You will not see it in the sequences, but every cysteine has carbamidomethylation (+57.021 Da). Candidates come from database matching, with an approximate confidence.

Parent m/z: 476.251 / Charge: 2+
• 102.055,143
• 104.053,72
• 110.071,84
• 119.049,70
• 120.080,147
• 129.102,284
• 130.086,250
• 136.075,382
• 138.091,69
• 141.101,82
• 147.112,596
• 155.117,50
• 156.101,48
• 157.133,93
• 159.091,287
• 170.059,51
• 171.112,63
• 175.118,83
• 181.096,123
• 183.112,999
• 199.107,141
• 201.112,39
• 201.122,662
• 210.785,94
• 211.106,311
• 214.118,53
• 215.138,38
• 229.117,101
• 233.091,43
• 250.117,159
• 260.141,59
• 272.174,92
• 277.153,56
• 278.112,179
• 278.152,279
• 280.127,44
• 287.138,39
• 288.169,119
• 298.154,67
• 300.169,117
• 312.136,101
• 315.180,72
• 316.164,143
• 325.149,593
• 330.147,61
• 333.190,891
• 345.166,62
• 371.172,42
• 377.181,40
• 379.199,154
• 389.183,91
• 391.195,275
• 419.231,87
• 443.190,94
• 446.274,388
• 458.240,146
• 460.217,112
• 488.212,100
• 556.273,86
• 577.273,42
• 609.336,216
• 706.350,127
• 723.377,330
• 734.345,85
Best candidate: EVNYLWK, 99%
Modified residues: none; Chemical formula: C46H66N10O12; Explained intensity: 63%; Cleavages seen: 5 of 6; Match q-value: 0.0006; Order not fixed by the main ion series: E1-V2
Peak labels: a1 = 102.055; y1-H2O = 129.102; y1-NH3 = 130.086; imm Y = 136.075; y1 = 147.112; imm W = 159.091; a2 = 201.122; b2-H2O = 211.106; internal VN = 214.118; b2 = 229.117; internal NY-CO = 250.117; internal LW-CO = 272.174; internal YL = 277.153; internal NY = 278.112; internal LW = 300.169; y2-H2O = 315.180; y2-NH3 = 316.164; b3-H2O = 325.149; y2 = 333.190; internal VNY = 377.181; internal NYL = 391.195; y3 = 446.274; b4-H2O = 488.212; internal NYLW = 577.273; y4 = 609.336; y5-NH3 = 706.350; y5 = 723.377

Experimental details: The sample analysed here came from Actinia fragacea. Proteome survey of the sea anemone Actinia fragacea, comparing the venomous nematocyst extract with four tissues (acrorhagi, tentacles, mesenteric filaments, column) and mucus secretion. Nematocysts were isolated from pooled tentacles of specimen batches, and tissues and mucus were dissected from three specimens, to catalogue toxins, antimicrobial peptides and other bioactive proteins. Recorded for this sample: extract: SDT buffer protein extract, trypsin digest. Proteins were cut into peptides with trypsin. MS instrument: Q Exactive HF.